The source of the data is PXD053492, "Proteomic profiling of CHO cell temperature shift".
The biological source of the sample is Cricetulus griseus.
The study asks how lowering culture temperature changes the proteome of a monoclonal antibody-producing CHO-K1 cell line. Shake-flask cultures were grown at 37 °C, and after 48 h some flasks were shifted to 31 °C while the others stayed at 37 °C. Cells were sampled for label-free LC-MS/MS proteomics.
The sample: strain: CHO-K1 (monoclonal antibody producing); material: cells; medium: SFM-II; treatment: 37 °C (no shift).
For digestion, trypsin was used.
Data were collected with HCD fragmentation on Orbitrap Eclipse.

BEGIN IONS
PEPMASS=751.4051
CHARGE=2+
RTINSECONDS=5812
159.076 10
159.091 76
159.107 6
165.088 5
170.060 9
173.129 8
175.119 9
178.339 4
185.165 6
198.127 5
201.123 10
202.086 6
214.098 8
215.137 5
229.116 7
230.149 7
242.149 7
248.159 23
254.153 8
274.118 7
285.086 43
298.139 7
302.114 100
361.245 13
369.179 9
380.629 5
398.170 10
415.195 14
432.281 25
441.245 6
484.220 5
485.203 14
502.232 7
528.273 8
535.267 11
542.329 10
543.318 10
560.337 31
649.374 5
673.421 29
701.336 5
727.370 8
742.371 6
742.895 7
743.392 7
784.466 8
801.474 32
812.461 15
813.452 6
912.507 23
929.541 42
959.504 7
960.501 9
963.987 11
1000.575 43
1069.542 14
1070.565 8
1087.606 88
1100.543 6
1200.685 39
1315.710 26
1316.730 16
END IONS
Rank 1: WDLSAQQIQALTK
Estimated probability: 0.99
Modifications: none
Theoretical neutral mass: 1500.7936 Da
Error: +1.3 ppm
Explained intensity: 73%
Backbone bonds with an ion: 11 of 12
Identified fragments:
302.114  b2
1087.606  y10
159.091  immonium W
1000.575  y9
929.541  y8
1200.685  y11
801.474  y7
560.337  y5
673.421  y6
1315.710  y12
432.281  y4
912.507  y8-NH3
248.159  y2
415.195  b3
361.245  y3
542.329  y5-H2O
543.318  y5-NH3
201.123  internal LS
159.076  internal SA
1070.565  y10-NH3
784.466  y7-NH3
173.129  internal LS-CO
242.149  internal QI
502.232  b4
743.392  precursor-NH3++ M+1
274.118  a2
229.116  internal DL
230.149  y2-H2O
742.895  precursor-NH3++
441.245  internal AQQI
215.137  internal LT
701.336  b6
484.220  b4-H2O